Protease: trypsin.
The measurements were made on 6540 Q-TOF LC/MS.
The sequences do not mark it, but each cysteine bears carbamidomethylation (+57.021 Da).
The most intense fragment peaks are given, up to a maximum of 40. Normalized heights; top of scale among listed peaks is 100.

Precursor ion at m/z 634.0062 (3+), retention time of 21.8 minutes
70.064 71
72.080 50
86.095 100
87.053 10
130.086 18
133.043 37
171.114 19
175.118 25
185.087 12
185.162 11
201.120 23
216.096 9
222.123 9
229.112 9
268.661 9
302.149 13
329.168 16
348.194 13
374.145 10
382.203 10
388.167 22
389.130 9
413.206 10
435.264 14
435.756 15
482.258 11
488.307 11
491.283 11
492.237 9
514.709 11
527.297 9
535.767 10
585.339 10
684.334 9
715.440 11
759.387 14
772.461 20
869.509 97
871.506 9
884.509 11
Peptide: VAIVTCGGLCPGLNTVIR - 0.90
PTMs: only the fixed ones; Chemical formula: C81H142N24O24S2; Residues whose order the peaks leave open: V1-A2, I3-V4, T5-C10, L13-N14, T15-I17
Annotation:
175.118 → y1
488.307 → y4
715.440 → y6
772.461 → y7
869.509 → y8
435.264 → y8++
759.387 → y14++
171.114 → b2
585.339 → y5-NH3
216.096 → int NT
70.064 → P immonium
72.080 → V immonium
86.095 → L/I immonium
133.043 → C(cam) immonium